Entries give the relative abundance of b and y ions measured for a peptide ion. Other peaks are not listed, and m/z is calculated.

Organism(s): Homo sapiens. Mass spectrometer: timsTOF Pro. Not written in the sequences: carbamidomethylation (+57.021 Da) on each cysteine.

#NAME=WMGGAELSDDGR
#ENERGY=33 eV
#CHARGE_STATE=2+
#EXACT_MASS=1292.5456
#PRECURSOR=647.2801
Peak m/z  RelativeIntensity  Ion
318.127  457  b2+
347.167  728  y3+
462.194  820  y4+
549.226  284  y5+
632.250  232  b6+
662.310  754  y6+
791.353  423  y7+
862.390  576  y8+
919.412  192  y9+
976.433  999  y10+
1062.420  569  b10+
1107.474  377  y11+
//

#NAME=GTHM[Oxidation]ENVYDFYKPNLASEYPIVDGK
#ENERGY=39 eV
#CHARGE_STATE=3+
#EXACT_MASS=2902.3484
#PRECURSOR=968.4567
Peak m/z  RelativeIntensity  Ion
204.134  819  y2+
319.161  488  y3+
418.230  638  y4+
443.171  530  b4+
532.211  759  b9++
572.213  470  b5+
628.366  433  y6+
751.324  590  b12++
765.912  584  y14++
785.325  505  b7+
791.430  325  y7+
913.414  999  b15++
948.388  277  b8+
1007.504  554  y9+
1060.023  500  y18++
1063.415  536  b9+
1078.542  614  y10+
1109.557  379  y19++
1138.502  451  b19++
1191.626  319  y11+
1210.483  427  b10+
1231.100  475  y21++
1373.547  518  b11+
1402.721  355  y13+
//

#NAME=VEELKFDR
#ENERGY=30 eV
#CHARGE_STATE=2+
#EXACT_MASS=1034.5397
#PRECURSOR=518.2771
Peak m/z  RelativeIntensity  Ion
290.146  581  y2+
358.161  663  b3+
437.214  211  y3+
565.309  355  y4+
678.393  360  y5+
807.436  999  y6+
936.479  572  y7+
//